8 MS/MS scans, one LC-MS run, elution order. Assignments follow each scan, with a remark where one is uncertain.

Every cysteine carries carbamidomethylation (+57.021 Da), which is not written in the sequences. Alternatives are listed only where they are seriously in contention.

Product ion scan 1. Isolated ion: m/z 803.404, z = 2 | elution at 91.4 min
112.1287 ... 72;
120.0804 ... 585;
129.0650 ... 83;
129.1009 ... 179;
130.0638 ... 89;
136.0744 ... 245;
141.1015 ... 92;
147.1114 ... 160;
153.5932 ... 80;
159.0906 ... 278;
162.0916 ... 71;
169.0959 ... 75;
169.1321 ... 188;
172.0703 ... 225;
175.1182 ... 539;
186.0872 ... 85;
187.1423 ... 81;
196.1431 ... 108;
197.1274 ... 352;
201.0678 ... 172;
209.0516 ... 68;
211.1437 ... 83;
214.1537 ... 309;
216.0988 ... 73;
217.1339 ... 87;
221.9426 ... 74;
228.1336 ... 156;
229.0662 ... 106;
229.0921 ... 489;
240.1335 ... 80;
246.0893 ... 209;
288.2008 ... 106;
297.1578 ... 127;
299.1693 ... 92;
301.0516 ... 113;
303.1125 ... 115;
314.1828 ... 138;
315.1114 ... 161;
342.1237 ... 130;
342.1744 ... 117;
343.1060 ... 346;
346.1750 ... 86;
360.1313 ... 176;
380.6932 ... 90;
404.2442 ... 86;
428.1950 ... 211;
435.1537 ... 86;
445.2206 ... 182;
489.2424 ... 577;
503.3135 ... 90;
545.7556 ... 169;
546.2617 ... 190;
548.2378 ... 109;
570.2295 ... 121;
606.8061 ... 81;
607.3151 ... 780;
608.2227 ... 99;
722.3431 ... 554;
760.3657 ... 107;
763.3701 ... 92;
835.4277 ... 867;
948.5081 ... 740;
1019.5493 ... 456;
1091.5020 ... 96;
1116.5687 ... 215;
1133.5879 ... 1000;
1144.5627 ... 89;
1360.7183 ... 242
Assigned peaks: {"1133.59": "y(9)", "835.43": "y(6)", "607.32": "y(4)", "948.51": "y(7)", "489.24": "y(3)-NH3", "722.34": "y(5)", "175.12": "y(1)", "229.09": "int NGG", "1019.55": "y(8)", "343.11": "b(4)-NH3", "159.09": "Imm-W", "1360.72": "y(12)", "172.07": "int NG", "1116.57": "y(9)-NH3", "246.09": "b(2)", "360.13": "b(4)", "228.13": "int IN", "342.12": "b(4)-H2O", "570.23": "b(6)-NH3", "342.17": "int NGGI", "303.11": "b(3)", "229.07": "b(2)-NH3", "288.20": "y(2)", "299.17": "int INA", "186.09": "int NA"}
What it could be:
#1 MNGGINALLDTW(+31.99)IR, probability 90%
PTMs: dioxidation on W12
Elemental formula: C69H112N20O22S
Observed mass: 1604.793 Da
Residues the ladder does not order: M1-N2, T11-W12

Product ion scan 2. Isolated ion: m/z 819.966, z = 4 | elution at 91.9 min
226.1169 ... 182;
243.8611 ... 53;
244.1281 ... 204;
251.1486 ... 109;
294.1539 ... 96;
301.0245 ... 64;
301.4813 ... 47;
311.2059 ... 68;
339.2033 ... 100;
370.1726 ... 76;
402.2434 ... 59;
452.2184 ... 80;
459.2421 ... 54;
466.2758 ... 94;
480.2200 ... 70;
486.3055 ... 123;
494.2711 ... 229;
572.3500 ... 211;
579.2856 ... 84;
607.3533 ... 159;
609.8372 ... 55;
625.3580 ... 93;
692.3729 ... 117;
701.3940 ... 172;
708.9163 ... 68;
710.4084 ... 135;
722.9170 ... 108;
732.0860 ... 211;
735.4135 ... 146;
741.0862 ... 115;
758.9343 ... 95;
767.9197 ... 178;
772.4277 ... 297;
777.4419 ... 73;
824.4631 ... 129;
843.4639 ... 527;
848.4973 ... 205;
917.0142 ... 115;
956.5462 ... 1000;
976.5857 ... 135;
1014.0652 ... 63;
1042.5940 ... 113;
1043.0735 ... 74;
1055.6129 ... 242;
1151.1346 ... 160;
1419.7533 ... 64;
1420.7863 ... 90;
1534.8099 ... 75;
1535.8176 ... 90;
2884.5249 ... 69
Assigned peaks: {"956.55": "y(9)", "843.46": "y(8)", "772.43": "y(7)", "1055.61": "y(10)", "494.27": "b(5)", "572.35": "y(5)", "848.50": "b(8)", "244.13": "b(3)", "226.12": "b(3)-H2O", "767.92": "y(15)(2+)", "701.39": "y(6)", "607.35": "b(6)", "735.41": "b(7)", "976.59": "b(9)", "710.41": "y(14)(2+)", "824.46": "y(16)(2+)", "741.09": "b(22)(3+)", "1042.59": "b(21)(2+)", "251.15": "int IH", "722.92": "b(14)(2+)", "339.20": "b(4)-H2O", "294.15": "int GHV", "758.93": "y(29)(4+)", "466.28": "a(5)", "625.36": "y(12)(2+)", "1535.82": "y(15) iso1", "370.17": "int PGTN", "1534.81": "y(15)", "1014.07": "y(20)-H2O(2+)", "402.24": "y(3)"}
What it could be:
#1 AATIHLQLKPGTNVALLN(+0.98)GLGHVIAAEGLLNR selected as M+1, probability 90%
PTMs: deamidation on N18
Elemental formula: C146H247N43O42
Observed mass: 3275.835 Da (M+1 peak)
Residues the ladder does not order: A1-T3, I4-H5, P10-V14, A15-L16, G19-L20, G28-L29, L30-R32

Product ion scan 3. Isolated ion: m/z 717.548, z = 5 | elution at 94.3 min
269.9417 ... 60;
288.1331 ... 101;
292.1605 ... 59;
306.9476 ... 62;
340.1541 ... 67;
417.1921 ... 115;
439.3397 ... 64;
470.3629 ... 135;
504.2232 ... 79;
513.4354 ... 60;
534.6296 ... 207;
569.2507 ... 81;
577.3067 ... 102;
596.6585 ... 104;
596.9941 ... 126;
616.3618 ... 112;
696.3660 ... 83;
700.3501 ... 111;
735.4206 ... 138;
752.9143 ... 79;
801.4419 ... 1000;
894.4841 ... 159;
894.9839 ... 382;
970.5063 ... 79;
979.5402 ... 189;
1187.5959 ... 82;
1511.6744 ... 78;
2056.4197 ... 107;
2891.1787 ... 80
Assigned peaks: {"801.44": "y(13)(2+)", "894.98": "y(14)(2+) iso1", "534.63": "y(13)(3+)", "979.54": "y(16)(2+)", "894.48": "y(14)(2+)", "596.99": "y(14)(3+) iso1", "616.36": "y(10)(2+)", "596.66": "y(14)(3+)", "696.37": "y(11)(2+)", "752.91": "y(12)(2+)"}
What it could be:
#1 AEEETGYYYGFANEGLWPLCHLAHVRPVFR selected as M+2, probability 60%
#2 another sequence or form, probability 40%
Observed mass: 3582.704 Da (M+2 peak)

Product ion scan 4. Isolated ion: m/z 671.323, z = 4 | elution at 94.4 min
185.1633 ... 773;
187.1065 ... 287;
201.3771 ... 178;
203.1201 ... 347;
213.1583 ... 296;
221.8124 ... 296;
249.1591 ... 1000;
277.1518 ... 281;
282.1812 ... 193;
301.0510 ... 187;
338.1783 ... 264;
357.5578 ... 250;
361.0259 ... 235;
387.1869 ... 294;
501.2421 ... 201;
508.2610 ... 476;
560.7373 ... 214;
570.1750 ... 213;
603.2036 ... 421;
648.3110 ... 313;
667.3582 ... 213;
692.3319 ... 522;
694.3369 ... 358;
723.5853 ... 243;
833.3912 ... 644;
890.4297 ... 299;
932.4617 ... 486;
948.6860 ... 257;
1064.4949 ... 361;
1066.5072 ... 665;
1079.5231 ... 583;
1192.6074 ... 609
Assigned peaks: {"833.39": "y(6)", "1192.61": "y(9)", "1079.52": "y(8)", "932.46": "y(7)", "648.31": "y(4)", "338.18": "y(2)", "501.24": "y(3)"}
What it could be:
#1 IQECHDWLAQAHLFVGQFYYR selected as M+1, probability 90%
PTMs: only the fixed ones
Elemental formula: C125H173N33O32S
Observed mass: 2681.263 Da (M+1 peak)
Residues the ladder does not order: I1-H12, G16-Q17, Y20-R21

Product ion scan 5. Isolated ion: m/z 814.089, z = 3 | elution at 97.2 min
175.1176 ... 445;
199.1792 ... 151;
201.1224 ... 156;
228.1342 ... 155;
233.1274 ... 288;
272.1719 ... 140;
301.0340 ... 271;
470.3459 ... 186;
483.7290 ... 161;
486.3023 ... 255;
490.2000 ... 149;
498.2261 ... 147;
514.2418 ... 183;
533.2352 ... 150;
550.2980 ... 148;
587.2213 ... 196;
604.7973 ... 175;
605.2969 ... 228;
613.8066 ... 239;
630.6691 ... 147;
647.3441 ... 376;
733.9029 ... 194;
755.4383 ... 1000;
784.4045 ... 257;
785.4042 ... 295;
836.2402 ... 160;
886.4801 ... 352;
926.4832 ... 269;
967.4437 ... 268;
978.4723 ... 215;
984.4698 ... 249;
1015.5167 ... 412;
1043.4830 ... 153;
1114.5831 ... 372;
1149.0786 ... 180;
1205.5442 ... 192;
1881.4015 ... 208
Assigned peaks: {"755.44": "y(7)", "175.12": "y(1)", "1015.52": "y(9)", "1114.58": "y(10)", "886.48": "y(8)", "967.44": "b(8)-NH3", "984.47": "b(8)", "613.81": "b(10)(2+)", "605.30": "b(10)-NH3(2+)", "604.80": "b(10)-H2O(2+)", "483.73": "b(8)-H2O(2+)"}
What it could be:
#1 QQLDRDEVLEVVEMPLAEAVR selected as M+1, probability 90%
PTMs: none
Elemental formula: C104H175N29O36S
Observed mass: 2439.245 Da (M+1 peak)
Residues the ladder does not order: Q1-V8, L9-E10, P15-V20

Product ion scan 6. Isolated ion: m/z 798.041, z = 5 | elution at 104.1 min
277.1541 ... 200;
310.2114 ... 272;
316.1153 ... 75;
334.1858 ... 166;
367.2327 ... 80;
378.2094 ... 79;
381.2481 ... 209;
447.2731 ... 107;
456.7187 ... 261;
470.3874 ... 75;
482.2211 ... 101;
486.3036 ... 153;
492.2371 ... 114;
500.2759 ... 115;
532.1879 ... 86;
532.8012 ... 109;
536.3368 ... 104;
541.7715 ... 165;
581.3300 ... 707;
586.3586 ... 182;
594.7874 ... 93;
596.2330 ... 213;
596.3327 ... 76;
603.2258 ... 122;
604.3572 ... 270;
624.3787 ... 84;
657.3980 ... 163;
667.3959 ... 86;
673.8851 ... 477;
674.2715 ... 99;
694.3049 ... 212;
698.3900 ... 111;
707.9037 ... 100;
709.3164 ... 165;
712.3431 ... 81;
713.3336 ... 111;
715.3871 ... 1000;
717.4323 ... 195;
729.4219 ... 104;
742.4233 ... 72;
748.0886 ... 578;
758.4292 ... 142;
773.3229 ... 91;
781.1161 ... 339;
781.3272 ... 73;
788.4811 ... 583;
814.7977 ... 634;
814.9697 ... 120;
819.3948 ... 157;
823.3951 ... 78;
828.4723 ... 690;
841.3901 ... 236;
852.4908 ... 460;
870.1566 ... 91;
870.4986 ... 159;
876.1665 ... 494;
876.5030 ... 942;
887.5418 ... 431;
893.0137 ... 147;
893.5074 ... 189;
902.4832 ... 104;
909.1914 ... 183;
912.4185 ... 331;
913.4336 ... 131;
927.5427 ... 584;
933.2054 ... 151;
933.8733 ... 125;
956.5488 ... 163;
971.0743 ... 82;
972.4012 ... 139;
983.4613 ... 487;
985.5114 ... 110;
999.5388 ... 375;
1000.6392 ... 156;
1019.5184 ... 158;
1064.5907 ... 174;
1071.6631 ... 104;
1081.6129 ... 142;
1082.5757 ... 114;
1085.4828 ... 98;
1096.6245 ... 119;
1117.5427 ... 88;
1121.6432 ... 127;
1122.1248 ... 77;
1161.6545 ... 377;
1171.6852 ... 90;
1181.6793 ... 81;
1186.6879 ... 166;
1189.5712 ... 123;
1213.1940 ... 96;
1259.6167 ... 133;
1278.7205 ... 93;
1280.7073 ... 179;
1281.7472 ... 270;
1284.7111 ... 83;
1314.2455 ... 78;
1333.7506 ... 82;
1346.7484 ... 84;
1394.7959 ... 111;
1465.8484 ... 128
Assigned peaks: {"715.39": "y(6)", "876.50": "y(24)(3+) iso1", "581.33": "y(10)(2+)", "828.47": "y(7)", "814.80": "y(22)(3+)", "927.54": "y(8)", "748.09": "y(20)(3+)", "876.17": "y(24)(3+)", "673.89": "y(12)(2+)", "852.49": "y(23)(3+)", "1161.65": "y(10)", "781.12": "y(21)(3+)", "310.21": "int PLV", "381.25": "int PLVA", "277.15": "b(2)", "893.51": "y(16)(2+) iso1", "909.19": "y(25)(3+)", "586.36": "b(5)", "1064.59": "y(9)", "334.19": "int PHV", "657.40": "b(6)", "956.55": "y(27)(3+)", "893.01": "y(16)(2+)", "1259.62": "b(12)", "1121.64": "y(20)(2+)", "532.80": "y(9)(2+)", "447.27": "int PHVL", "1213.19": "y(22)-NH3(2+)", "1117.54": "b(10)", "1346.75": "y(12)", "971.07": "y(17)(2+)", "316.12": "int DEA"}
What it could be:
#1 YLPLVATDDEAAVALTVGMLRPLIDGKPHVLPLLCGR selected as M+2, probability 99%
PTMs: only the fixed ones
Elemental formula: C180H299N47O50S2
Observed mass: 3985.169 Da (M+2 peak)
Residues the ladder does not order: Y1-L2, P3-V5, T7-E10, G18-L20, P22-D25, G26-K27, P32-R37

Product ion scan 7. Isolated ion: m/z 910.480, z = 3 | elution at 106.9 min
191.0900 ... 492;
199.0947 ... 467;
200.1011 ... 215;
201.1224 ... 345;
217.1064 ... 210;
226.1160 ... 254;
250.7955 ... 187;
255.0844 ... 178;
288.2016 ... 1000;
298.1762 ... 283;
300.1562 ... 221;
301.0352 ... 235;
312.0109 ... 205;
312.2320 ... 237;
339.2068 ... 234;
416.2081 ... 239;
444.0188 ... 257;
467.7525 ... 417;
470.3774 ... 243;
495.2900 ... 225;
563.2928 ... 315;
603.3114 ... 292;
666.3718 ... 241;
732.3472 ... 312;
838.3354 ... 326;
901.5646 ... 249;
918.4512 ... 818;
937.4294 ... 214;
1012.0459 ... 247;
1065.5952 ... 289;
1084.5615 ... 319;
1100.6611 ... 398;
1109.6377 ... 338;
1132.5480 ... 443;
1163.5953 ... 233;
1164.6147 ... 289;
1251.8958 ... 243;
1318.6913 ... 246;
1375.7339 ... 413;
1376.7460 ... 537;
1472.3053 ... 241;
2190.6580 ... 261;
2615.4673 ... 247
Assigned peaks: {"288.20": "y(2)", "918.45": "y(8)", "1132.55": "y(10)", "732.35": "y(6)", "603.31": "y(5)", "416.21": "y(7)(2+)", "495.29": "int PGQIV", "300.16": "int VEA"}
What it could be:
#1 FTPGQIVEAGTVLVALDVSVEEADLR selected as M+1, probability 60%
#2 another sequence or form, probability 40%
Observed mass: 2728.418 Da (M+1 peak)

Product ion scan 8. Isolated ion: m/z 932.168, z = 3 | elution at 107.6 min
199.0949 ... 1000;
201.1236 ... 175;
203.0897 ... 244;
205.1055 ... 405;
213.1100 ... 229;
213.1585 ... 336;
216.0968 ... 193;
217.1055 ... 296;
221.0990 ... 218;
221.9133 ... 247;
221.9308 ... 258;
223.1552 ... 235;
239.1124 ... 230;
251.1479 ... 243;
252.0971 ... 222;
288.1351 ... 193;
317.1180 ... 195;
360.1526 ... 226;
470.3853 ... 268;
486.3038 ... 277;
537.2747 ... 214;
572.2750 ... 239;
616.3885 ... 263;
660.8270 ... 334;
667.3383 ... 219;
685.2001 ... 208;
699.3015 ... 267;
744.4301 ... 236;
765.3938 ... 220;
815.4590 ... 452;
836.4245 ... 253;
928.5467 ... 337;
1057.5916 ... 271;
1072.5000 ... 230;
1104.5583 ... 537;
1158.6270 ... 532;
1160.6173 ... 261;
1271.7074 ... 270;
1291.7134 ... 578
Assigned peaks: {"1104.56": "b(11)", "1158.63": "y(10)", "815.46": "y(7)", "928.55": "y(8)", "660.83": "b(13)-H2O(2+)", "1057.59": "y(9)", "1271.71": "y(11)", "251.15": "b(2)", "744.43": "y(6)", "223.16": "a(2)"}
What it could be:
#1 HIVEPATGLADFSLALTELAEVIVER selected as M+1, probability 90%
PTMs: none
Elemental formula: C126H205N31O40
Observed mass: 2793.482 Da (M+1 peak)
Residues the ladder does not order: H1-I2, V3-D11, F12-A15, E21-R26

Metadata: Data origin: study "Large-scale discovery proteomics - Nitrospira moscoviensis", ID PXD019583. organism=Nitrospira moscoviensis. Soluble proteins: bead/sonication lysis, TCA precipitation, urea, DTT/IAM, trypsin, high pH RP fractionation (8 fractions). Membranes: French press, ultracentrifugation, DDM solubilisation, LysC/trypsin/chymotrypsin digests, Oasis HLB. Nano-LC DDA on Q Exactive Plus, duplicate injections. Sample conditions: run type: fraction series; strain: M-1; genome: NZ_CP011801.1; material: cells; medium: NOB mineral salts medium with nitrite; setting: membrane bioreactor, steady state; extract: soluble protein fraction, high pH reversed-phase fractionated; fraction: high pH fraction 8. Digestion: trypsin.